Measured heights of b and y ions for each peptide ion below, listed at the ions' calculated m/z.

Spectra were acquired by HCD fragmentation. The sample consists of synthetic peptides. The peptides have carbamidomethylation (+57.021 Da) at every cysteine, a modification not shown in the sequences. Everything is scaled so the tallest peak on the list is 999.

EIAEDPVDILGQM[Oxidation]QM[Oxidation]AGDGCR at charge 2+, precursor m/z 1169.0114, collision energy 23
175.12 159 <y1>
392.17 327 <y3>
507.20 261 <y4>
558.24 389 <b5>
564.22 393 <y5>
635.26 137 <y6>
754.36 270 <b7>
782.29 110 <y7>
869.39 149 <b8>
890.39 888 <y16^2>
910.35 116 <y8>
947.91 397 <y17^2>
982.47 421 <b9>
1012.43 430 <y18^2>
1057.39 279 <y9>
1095.56 623 <b10>
1152.58 108 <b11>
1242.47 999 <y11>
1280.64 91 <b12>
1355.55 453 <y12>
1468.63 112 <y13>
1583.66 121 <y14>

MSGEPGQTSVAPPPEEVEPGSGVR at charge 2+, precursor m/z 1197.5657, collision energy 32
175.12 92 <y1>
219.08 9 <b2>
276.10 9 <b3>
331.21 16 <y3>
405.14 22 <b4>
418.24 6 <y4>
502.20 6 <b5>
559.22 11 <b6>
572.32 226 <y6>
626.81 25 <y12^2>
675.34 55 <y13^2>
687.28 33 <b7>
701.36 39 <y7>
788.32 36 <b8>
800.43 35 <y8>
875.36 17 <b9>
929.47 35 <y9>
974.42 31 <b10>
995.50 42 <y20^2>
1045.46 66 <b11>
1058.51 7 <y10>
1142.51 7 <b12>
1155.56 94 <y11>
1252.62 166 <y12>
1349.67 999 <y13>
1420.71 249 <y14>
1519.78 46 <y15>
1606.81 66 <y16>
1707.85 45 <y17>
1892.93 6 <y19>
1989.99 7 <y20>

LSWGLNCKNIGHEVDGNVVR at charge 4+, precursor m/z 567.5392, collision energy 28
175.12 32 <y1>
201.12 207 <b2>
274.19 14 <y2>
342.18 5 <y9^3>
373.26 11 <y3>
387.20 5 <b3>
444.22 11 <b4>
444.23 11 <y8^2>
487.30 7 <y4>
503.91 7 <b13^3>
512.76 51 <y9^2>
541.27 53 <y10^2>
544.32 64 <y5>
570.95 52 <y15^3>
597.81 28 <y11^2>
608.64 55 <y16^3>
622.32 31 <b11^2>
627.65 473 <y17^3>
654.84 39 <y12^2>
659.35 97 <y6>
689.68 999 <y18^3>
718.69 928 <y19^3>
758.42 106 <y7>
798.90 30 <y14^2>
855.92 56 <y15^2>
887.46 66 <y8>
912.46 18 <y16^2>
940.97 94 <y17^2>
1024.52 10 <y9>
1081.54 11 <y10>

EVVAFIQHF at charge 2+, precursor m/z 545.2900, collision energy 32
166.09 233 <y1>
229.12 489 <b2>
303.15 999 <y2>
431.20 191 <y3>
544.29 344 <y4>
691.36 599 <y5>
762.39 633 <y6>
861.46 404 <y7>

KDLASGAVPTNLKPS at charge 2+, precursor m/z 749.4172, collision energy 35
106.05 56 <y1>
203.10 999 <y2>
244.13 208 <b2>
322.17 24 <b7^2>
331.20 185 <y3>
357.21 123 <b3>
371.71 11 <b8^2>
420.23 17 <b9^2>
428.25 132 <b4>
444.28 11 <y4>
527.78 12 <b11^2>
571.31 17 <y12^2>
572.30 43 <b6>
584.32 36 <b12^2>
643.34 248 <b7>
696.90 19 <b14^2>
742.41 833 <b8>
756.43 133 <y7>
839.46 23 <b9>
855.49 27 <y8>
940.51 69 <b10>
983.55 24 <y10>
1054.55 141 <b11>
1070.58 46 <y11>
1141.62 19 <y12>
1167.64 113 <b12>
1295.73 26 <b13>

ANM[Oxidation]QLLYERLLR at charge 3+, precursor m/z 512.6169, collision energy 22
186.09 197 <b2>
279.20 22 <y4^2>
333.12 97 <b3>
343.72 38 <y5^2>
425.25 298 <y6^2>
461.18 32 <b4>
481.79 349 <y7^2>
538.33 354 <y8^2>
568.28 8 <b9^2>
574.27 32 <b5>
602.36 495 <y9^2>
675.88 999 <y10^2>
687.35 11 <b6>
732.90 90 <y11^2>

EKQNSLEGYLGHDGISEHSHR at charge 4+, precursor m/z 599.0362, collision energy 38
175.12 999 <y1>
258.14 113 <b2>
268.64 222 <y4^2>
312.18 197 <y2>
376.68 173 <y6^2>
386.20 85 <b3>
392.18 153 <y10^3>
399.21 714 <y3>
411.19 168 <y11^3>
448.88 98 <y12^3>
461.73 180 <y8^2>
500.25 90 <b4>
519.24 212 <y9^2>
522.25 71 <y14^3>
536.27 558 <y4>
587.28 94 <b5>
587.77 340 <y10^2>
616.28 594 <y11^2>
665.31 242 <y5>
672.82 386 <y12^2>
752.34 840 <y6>
754.36 223 <y13^2>
782.87 208 <y14^2>
829.41 87 <b7>
847.39 183 <y15^2>
865.43 99 <y7>
922.45 758 <y8>
1037.48 623 <y9>
1231.56 199 <y11>

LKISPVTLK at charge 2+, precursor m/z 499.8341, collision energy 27
147.11 38 <y1>
242.19 328 <b2>
260.20 20 <y2>
270.18 55 <b5^2>
355.27 106 <b3>
361.24 41 <y3>
370.24 4 <b7^2>
442.30 16 <b4>
443.29 295 <y8^2>
460.31 4 <y4>
539.36 7 <b5>
557.37 119 <y5>
638.42 8 <b6>
644.40 353 <y6>
739.47 38 <b7>
757.48 999 <y7>
852.56 20 <b8>
885.58 32 <y8>